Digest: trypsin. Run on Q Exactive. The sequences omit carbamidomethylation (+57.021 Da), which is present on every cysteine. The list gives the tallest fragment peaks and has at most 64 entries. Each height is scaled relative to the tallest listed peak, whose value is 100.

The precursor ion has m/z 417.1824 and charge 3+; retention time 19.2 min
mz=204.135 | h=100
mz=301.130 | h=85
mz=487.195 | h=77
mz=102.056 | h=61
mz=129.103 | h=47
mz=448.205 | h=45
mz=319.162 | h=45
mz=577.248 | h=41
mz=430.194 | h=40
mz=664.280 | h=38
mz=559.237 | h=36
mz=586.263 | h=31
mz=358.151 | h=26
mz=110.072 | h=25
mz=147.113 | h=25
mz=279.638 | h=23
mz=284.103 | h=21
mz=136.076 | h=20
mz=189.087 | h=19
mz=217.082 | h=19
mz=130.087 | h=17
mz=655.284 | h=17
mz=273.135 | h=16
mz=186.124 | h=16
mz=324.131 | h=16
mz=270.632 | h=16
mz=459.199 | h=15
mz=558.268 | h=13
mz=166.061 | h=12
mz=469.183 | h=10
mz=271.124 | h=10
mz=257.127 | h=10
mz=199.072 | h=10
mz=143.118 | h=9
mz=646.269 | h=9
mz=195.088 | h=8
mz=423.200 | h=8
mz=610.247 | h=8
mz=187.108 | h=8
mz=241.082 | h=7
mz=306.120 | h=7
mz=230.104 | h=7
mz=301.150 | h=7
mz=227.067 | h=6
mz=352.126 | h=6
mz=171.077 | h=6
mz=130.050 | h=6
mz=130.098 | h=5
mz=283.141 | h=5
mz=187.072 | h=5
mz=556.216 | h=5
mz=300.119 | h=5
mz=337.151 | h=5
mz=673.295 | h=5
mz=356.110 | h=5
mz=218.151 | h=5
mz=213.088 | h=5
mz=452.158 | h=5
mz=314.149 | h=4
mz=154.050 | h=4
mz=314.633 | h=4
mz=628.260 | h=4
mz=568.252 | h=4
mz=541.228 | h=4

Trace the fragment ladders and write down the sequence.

The precursor at m/z 417.1824, charge 3+, has a neutral mass of 1248.525 Da.

y ions, from the C-terminus, starting at water plus a proton (19.018):
y1 147.113: +128.095 = K
y2 204.135: +57.022 = G
y3 319.162: +115.027 = D
y4 448.205: +129.043 = E
y5 577.248: +129.043 = E
y6 664.280: +87.032 = S
Subtract the last y ion from the whole peptide (MH+): 585.25 = a gap, left open

Beginning at a proton (1.007), read the b ions from the N-terminus:
b2 301.130: +300.123 = a gap that fits H + Y, or N + W (order open)
b3 358.151: +57.021 = G
b4 487.195: +129.044 = E
b5 586.263: +99.068 = V
b6 673.295: +87.032 = S

Putting the steps together: <300.123>GEVSEEDGK. This is not a full sequence.

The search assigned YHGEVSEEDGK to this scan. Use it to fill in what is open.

300.123 Da is YH, whose residues add up to 300.122.
Its calculated mass is 1248.526 Da, and the precursor gives 1248.525.

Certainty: near certain, 99%
Labelled peaks:
102.056: immonium E
110.072: immonium H
129.103: y1-H2O
130.087: y1-NH3
136.076: immonium Y
147.113: y1
186.124: y2-H2O
187.072: int. GE
187.108: y2-NH3
189.087: int. SE-CO
195.088: int. HG
199.072: int. SE-H2O
204.135: y2
217.082: int. SE
273.135: a2
301.130: b2
301.150: y3-H2O
319.162: y3
324.131: y6-NH3^2
337.151: b6^2
358.151: b3
423.200: int. HGEV
430.194: y4-H2O
448.205: y4
459.199: a4
469.183: b4-H2O
487.195: b4
558.268: a5
559.237: y5-H2O
568.252: b5-H2O
577.248: y5
586.263: b5
646.269: y6-H2O
655.284: b6-H2O
664.280: y6
673.295: b6